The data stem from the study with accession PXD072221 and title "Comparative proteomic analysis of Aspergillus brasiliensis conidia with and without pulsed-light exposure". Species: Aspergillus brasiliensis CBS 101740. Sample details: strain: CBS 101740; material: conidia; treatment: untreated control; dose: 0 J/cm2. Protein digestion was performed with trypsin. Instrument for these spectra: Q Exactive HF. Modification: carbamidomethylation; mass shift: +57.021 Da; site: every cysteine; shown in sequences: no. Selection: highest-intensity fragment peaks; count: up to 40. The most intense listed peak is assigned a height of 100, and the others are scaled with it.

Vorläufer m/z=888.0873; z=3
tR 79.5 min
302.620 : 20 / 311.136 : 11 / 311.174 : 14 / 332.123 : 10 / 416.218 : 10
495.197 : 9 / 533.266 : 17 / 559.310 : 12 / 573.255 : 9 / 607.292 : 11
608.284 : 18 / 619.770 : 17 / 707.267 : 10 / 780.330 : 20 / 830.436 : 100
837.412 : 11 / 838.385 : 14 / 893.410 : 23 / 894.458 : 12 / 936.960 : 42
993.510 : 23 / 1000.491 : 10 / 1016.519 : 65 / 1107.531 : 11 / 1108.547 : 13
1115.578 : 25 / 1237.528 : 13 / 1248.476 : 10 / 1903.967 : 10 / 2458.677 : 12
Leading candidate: NHNELGDISQEFYVWPTVAESAR
Certainty: 90%
Mods: none; Molecular formula: C118H172N32O39; Calculated mass: 2661.2459 Da; Precursor error: -2.2 ppm; Intensity explained: 50%; Organism: Aspergillus brasiliensis; Neutral mass: 2661.240 Da; Order not shown by the fragments: N1-E4, G6-D7, S9-E11, F12-Y13, P16-V18, A19-R23
Fragment annotation: 495.197: b(4), 533.266: y(5), 608.284: b(5), 780.330: b(7), 830.436: y(8), 893.410: b(8), 1016.519: y(9), 1115.578: y(10), 1237.528: b(11)